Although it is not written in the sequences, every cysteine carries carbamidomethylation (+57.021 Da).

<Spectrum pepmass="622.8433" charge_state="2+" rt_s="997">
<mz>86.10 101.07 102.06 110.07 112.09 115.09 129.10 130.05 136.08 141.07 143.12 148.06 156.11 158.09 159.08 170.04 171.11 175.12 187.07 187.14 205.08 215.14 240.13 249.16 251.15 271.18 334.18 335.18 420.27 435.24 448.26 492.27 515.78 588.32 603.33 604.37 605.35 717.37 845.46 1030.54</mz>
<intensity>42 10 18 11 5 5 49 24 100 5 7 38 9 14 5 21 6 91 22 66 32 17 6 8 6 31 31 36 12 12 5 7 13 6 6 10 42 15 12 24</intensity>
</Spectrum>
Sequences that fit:
* TIGQKNEIWR, 99%
Formula: C55H89N17O16
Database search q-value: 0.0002
Precursor neutral mass: 1243.672 Da
Peak assignments: 175.12: y1 +R | 603.33: y4 +EIW | 717.37: y5 +N | 845.46: y6 +K | 1030.54: y8 +GQ | 515.78: y8++ | 215.14: b2 +TI | 158.09: y1-NH3 | 187.14: a2 | 86.10: imm L/I | 101.07: imm Q | 102.06: imm E | 112.09: imm R-NH3

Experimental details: The sample under study is from Roseburia intestinalis L1-82. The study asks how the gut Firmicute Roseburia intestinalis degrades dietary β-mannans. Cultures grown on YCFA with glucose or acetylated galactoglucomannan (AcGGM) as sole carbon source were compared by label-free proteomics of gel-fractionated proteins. Sample conditions: strain: L1-82; genome: PRJNA30005; medium: YCFA with 0.5% acetylated galactoglucomannan; time: mid-exponential phase. enzyme=trypsin. Instrument: Q Exactive (fragmentation by HCD).